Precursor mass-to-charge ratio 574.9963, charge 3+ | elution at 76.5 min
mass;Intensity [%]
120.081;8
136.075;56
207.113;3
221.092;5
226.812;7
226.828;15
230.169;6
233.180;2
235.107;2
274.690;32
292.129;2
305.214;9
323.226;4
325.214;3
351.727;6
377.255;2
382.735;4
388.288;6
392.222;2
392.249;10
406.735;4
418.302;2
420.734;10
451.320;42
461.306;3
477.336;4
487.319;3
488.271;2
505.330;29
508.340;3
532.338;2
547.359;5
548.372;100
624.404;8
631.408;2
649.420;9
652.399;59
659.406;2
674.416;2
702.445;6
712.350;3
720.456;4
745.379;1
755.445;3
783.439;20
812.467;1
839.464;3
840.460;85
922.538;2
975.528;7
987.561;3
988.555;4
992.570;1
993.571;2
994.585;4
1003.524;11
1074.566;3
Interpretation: [TMTpro]-SLFMGYATPK[TMTpro] (99%)
Calculated monoisotopic mass: 1721.9672 Da; Precursor mass error: -0.1 ppm; Share of listed intensity explained: 84%; Bonds covered: 9 of 9; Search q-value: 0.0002; Observed mass: 1721.967 Da
Interpreted peaks:
| m/z | ion |
|---|---|
| 548.372 | y2 |
| 840.460 | b5 |
| 652.399 | b3 |
| 136.075 | Imm-Y |
| 451.320 | y1 |
| 274.690 | y2²⁺ |
| 505.330 | b2 |
| 783.439 | b4 |
| 1003.524 | b6 |
| 392.249 | b1 |
| 649.420 | y3 |
| 305.214 | intact tag |
| 120.081 | Imm-F |
| 624.404 | a3 |
| 975.528 | a6 |
| 702.445 | y4-H2O |
| 351.727 | y4-H2O²⁺ |
| 221.092 | int. GY |
| 477.336 | a2 |
| 720.456 | y4 |
| 755.445 | a4 |
| 325.214 | y3²⁺ |
| 487.319 | b2-H2O |
| 207.113 | int. YA-CO |
| 1074.566 | b7 |
| 292.129 | int. GYA |
| 631.408 | y3-H2O |
| 235.107 | int. YA |
| 922.538 | y6-H2O |
| 812.467 | a5 |

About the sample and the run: The sample was digested using trypsin. Data were collected on Orbitrap Fusion Lumos.